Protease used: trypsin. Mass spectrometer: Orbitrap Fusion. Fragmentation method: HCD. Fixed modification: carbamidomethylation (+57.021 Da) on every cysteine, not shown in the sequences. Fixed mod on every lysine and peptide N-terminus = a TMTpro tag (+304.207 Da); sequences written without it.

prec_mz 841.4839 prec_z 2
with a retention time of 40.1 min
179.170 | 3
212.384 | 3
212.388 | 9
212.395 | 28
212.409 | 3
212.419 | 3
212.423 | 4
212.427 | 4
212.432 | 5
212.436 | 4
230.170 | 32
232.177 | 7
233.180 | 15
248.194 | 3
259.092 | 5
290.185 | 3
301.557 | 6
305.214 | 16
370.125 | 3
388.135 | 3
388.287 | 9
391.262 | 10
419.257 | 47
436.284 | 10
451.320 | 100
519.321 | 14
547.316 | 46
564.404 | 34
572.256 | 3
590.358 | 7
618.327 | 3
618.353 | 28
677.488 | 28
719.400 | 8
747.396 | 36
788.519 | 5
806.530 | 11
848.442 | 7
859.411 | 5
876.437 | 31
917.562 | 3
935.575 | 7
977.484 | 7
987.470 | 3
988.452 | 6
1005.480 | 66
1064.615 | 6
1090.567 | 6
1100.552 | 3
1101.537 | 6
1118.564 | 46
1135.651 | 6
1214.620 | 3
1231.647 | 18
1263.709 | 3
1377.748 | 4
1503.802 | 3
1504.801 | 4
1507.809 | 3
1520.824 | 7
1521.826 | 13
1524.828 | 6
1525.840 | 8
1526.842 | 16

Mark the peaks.
y1 +K = 451.320, y2 +I = 564.404, y3 +L = 677.488, y4 +E = 806.530, y5 +E = 935.575, y6 +E = 1064.615, y7 +A = 1135.651, y8 +Q = 1263.709, b1 +N = 419.257, b2 +Q = 547.316, b3 +A = 618.353, b4 +E = 747.396, b5 +E = 876.437, b6 +E = 1005.480, b7 +L = 1118.564, b8 +I = 1231.647, y4-H2O = 788.519, y5-H2O = 917.562, b5-NH3 = 859.411, b6-H2O = 987.470, b6-NH3 = 988.452, b7-H2O = 1100.552, b7-NH3 = 1101.537, b8-NH3 = 1214.620, a1 = 391.262, a2 = 519.321, a3 = 590.358, a4 = 719.400, a5 = 848.442, a6 = 977.484, a7 = 1090.567, int(EE) = 259.092, int(EEE-H2O) = 370.125, int(EEE) = 388.135, tag ion = 305.214

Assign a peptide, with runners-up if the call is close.
NQAEEELIK (secure)